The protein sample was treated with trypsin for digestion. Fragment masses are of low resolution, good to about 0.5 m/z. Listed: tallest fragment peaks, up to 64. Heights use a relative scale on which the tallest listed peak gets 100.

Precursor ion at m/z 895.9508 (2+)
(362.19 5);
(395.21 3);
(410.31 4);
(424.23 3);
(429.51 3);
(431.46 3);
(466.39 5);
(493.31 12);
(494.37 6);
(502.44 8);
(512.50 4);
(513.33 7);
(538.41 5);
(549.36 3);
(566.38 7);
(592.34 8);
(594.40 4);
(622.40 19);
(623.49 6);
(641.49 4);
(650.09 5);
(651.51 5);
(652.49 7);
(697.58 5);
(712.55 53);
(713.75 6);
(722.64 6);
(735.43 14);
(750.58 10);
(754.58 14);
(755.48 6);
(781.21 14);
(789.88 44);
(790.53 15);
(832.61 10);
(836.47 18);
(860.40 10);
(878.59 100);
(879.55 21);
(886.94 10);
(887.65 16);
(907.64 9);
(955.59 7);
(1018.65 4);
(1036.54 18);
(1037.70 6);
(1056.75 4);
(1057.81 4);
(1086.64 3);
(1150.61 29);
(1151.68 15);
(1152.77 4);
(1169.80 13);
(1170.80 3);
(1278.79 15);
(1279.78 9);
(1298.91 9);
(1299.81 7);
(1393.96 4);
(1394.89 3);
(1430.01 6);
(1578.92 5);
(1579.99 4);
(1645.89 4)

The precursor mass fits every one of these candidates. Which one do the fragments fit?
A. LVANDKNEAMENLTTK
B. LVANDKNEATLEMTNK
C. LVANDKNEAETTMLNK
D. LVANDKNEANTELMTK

Choice B (LVANDKNEATLEMTNK).

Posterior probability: 0.99
Fragment assignments: y3 362.19, y4 493.31, b5 513.33, y5 622.40, b6 641.49, y12 2+ 697.58, y6 735.43, y13 2+ 754.58, b7 755.48, y14 2+ 789.88, y7 836.47, precursor-H2O 2+ 886.94, y8 907.64, b9 955.59, y9-H2O 1018.65, y9 1036.54, y9 iso1 1037.70, b10 1056.75, y10 1150.61, b11 1169.80, b11 iso1 1170.80, y11 1278.79, y11 iso1 1279.78, b12 1298.91, b12 iso1 1299.81, y14 1578.92, y14 iso1 1579.99